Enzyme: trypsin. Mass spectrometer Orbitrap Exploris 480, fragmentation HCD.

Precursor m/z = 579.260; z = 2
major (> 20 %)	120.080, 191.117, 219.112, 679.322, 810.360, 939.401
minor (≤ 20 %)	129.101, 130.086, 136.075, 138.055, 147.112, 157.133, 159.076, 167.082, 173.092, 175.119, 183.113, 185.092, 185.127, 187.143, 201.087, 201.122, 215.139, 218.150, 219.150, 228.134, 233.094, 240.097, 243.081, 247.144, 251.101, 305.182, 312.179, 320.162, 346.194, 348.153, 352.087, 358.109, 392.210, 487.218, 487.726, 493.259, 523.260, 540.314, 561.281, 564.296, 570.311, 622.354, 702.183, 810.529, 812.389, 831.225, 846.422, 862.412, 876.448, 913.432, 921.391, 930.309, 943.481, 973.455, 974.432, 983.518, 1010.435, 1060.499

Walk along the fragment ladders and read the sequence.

Precursor neutral mass is 1156.505 Da (m/z 579.260, charge state 2+).

Here is the y series, read from the C-terminus and starting from water plus a proton (19.018):
y1 147.112: +128.094 = K
y2 218.150: +71.038 = A
y3 305.182: +87.032 = S
y4 392.210: +87.028 = S
y5 493.259: +101.049 = T
y6 564.296: +71.037 = A
y7 679.322: +115.026 = D
y8 810.360: +131.038 = M
y9 939.401: +129.041 = E
y10 1010.435: +71.034 = A
Remainder from the last y ion to MH+: 147.08 = F

Stepping through the b ions from the N-terminus, beginning from a proton (1.007):
b2 219.112: +218.105 = possibly A + F
b3 348.153: +129.041 = E

Match = FAEMDATSSAK, mass (calc.) = 1156.507 Da.

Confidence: confident, 99%
Assignments: 147.112 is y1, 218.150 is y2, 305.182 is y3, 392.210 is y4, 493.259 is y5, 564.296 is y6, 679.322 is y7, 810.360 is y8, 939.401 is y9, 1010.435 is y10, 219.112 is b2, 348.153 is b3, 129.101 is y1-H2O, 130.086 is y1-NH3, 201.122 is y2-NH3, 921.391 is y9-H2O, 191.117 is a2, 320.162 is a3, 159.076 is int(SA), 173.092 is int(AT), 201.087 is int(AE), 120.080 is Imm-F